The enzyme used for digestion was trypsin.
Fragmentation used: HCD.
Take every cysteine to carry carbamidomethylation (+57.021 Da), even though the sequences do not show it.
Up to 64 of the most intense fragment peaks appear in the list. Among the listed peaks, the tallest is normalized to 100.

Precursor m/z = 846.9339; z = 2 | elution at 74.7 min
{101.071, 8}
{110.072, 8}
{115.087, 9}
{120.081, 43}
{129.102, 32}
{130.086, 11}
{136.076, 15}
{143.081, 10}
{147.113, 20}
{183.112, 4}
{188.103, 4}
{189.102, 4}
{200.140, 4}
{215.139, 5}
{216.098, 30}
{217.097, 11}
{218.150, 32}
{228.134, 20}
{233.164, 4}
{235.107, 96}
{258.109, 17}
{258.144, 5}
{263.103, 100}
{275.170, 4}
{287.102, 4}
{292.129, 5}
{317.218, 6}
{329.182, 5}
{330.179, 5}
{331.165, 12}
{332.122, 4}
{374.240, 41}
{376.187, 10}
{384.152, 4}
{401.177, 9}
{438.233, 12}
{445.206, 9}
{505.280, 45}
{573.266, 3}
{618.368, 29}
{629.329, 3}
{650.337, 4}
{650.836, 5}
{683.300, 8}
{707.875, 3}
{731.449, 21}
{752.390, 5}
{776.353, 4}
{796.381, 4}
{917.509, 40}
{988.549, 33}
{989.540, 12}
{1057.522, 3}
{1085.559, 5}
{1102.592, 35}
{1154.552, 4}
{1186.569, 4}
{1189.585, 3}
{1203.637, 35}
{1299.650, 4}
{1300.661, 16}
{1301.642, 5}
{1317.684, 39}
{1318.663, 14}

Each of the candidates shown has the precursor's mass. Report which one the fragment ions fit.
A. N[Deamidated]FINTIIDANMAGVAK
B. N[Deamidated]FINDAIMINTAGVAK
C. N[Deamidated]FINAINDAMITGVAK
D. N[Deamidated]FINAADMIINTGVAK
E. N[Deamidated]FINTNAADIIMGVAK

Answer: E (N[Deamidated]FINTNAADIIMGVAK). Ion matches (b and y): 9 for A, 8 for B, 8 for C, 8 for D and 15 for E.

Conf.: 99%
Ions assigned:
147.113,y1
218.150,y2
317.218,y3
374.240,y4
505.280,y5
618.368,y6
731.449,y7
917.509,y9
988.549,y10
1102.592,y11
1203.637,y12
1317.684,y13
263.103,b2
376.187,b3
776.353,b7
129.102,y1-H2O
130.086,y1-NH3
200.140,y2-H2O
1085.559,y11-NH3
1300.661,y13-NH3
650.337,y13-H2O²⁺
650.836,y13-NH3²⁺
573.266,b5-H2O
235.107,a2
115.087,int. AA-CO
143.081,int. AA
188.103,int. NT-CO
216.098,int. NT
228.134,int. IN
258.109,int. AAD
329.182,int. INT
401.177,int. NTNA
120.081,F immonium